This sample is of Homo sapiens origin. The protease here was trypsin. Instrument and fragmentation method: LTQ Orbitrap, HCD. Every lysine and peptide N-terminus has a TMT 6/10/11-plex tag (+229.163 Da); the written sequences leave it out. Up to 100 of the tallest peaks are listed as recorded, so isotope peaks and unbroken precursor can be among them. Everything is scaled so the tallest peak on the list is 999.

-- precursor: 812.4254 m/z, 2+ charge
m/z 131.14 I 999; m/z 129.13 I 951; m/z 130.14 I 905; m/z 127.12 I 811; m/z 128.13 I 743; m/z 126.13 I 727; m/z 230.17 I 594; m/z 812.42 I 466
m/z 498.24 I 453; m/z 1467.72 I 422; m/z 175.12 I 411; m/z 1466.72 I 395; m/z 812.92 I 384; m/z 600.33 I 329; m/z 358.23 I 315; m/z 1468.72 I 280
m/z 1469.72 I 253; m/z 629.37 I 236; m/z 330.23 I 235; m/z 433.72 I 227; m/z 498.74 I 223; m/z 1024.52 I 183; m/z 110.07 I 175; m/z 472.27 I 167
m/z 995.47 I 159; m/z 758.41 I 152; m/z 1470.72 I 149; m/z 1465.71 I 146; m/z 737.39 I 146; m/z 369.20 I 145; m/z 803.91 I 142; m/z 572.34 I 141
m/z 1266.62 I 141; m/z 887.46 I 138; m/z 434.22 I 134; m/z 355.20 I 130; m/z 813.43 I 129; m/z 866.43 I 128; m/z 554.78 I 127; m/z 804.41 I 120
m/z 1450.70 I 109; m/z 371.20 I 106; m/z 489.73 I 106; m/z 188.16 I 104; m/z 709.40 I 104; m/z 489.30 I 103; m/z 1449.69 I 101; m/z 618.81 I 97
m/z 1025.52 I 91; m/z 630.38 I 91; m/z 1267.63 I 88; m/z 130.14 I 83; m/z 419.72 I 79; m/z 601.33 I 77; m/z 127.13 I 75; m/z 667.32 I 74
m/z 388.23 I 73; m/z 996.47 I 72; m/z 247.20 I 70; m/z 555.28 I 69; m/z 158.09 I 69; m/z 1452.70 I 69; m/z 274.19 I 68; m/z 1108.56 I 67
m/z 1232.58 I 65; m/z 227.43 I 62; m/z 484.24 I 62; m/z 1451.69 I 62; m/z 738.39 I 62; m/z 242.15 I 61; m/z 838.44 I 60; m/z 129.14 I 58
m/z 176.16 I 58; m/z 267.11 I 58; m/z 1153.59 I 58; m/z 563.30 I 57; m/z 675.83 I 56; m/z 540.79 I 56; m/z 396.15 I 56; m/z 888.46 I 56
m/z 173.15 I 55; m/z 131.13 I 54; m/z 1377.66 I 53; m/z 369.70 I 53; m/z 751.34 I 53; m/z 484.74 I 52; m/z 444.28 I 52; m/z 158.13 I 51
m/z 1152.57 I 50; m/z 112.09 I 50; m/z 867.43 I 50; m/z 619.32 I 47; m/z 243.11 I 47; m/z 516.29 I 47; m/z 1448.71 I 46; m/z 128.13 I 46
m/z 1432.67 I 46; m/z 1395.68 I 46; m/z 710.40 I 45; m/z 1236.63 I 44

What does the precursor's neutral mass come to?
Multiplying (m/z − 1.00728) by 2 gives a neutral mass of 1622.836 Da.

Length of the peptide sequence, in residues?
11 residues in total.

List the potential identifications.
QNQHEELQNVR (confidence 99%)

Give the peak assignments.
110.07 H immonium, 112.09 R-NH3 immonium, 126.13 tag reporter, 127.12 tag reporter, 127.13 tag reporter, 128.13 tag reporter, 128.13 tag reporter, 129.13 tag reporter, 129.14 tag reporter, 130.14 tag reporter, 130.14 tag reporter, 131.13 tag reporter, 131.14 tag reporter, 158.09 y_1-NH3, 175.12 y_1, 230.17 whole tag, 242.15 int LQ, 243.11 int NQ, 267.11 int HE, 274.19 y_2, 330.23 a_1, 358.23 b_1, 371.20 y_3-NH3, 388.23 y_3, 396.15 int HEE, 433.72 b_5++, 434.22 b_5++ isotope, 444.28 a_2, 472.27 b_2, 489.73 b_6-NH3++, 498.24 b_6++, 498.74 b_6++ isotope, 516.29 y_4, 554.78 b_7++, 555.28 b_7++ isotope, 572.34 a_3, 600.33 b_3, 601.33 b_3 isotope, 618.81 b_8++, 619.32 b_8++ isotope, 629.37 y_5, 630.38 y_5 isotope, 667.32 b_9-NH3++, 675.83 b_9++, 709.40 a_4, 710.40 a_4 isotope, 737.39 b_4, 738.39 b_4 isotope, 758.41 y_6, 803.91 prec-NH3++, 804.41 prec-NH3++ isotope, 812.42 prec++, 812.92 prec++ isotope, 813.43 prec++ 2nd isotope, 838.44 a_5, 866.43 b_5, 867.43 b_5 isotope, 887.46 y_7, 888.46 y_7 isotope, 995.47 b_6, 996.47 b_6 isotope, 1024.52 y_8, 1025.52 y_8 isotope, 1108.56 b_7, 1152.57 y_9, 1266.62 y_10, 1267.63 y_10 isotope